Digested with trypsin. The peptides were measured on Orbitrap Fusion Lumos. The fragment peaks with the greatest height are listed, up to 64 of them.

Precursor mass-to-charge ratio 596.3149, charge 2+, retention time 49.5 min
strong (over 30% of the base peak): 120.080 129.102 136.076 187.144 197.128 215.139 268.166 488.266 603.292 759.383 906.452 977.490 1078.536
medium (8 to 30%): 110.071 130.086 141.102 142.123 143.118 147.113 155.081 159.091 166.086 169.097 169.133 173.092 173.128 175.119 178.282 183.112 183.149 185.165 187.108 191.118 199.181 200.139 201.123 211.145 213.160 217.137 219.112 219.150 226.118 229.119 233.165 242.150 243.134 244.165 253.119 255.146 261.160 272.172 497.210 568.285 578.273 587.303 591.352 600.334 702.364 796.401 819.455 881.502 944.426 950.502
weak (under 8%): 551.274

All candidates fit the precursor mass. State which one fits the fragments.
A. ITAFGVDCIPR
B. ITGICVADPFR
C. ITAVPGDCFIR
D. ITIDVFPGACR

Candidate A: ITAFGVDCIPR. Count of matched b and y ions: 10 for A, 4 for B, 5 for C and 4 for D.

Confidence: 0.99
Peak annotations: imm. F = 120.08; internal TA-18 = 155.08; internal TA = 173.09; y(1) = 175.12; internal IP-28 = 183.15; a(2) = 187.14; internal AF-28 = 191.12; b(2)-18 = 197.13; internal IP = 211.15; b(2) = 215.14; internal AF = 219.11; y(2)-17 = 255.15; b(3)-18 = 268.17; y(2) = 272.17; y(4) = 488.27; p-18^2 = 587.30; y(5) = 603.29; y(6) = 702.36; y(7) = 759.38; y(8) = 906.45; y(9) = 977.49; y(10) = 1078.54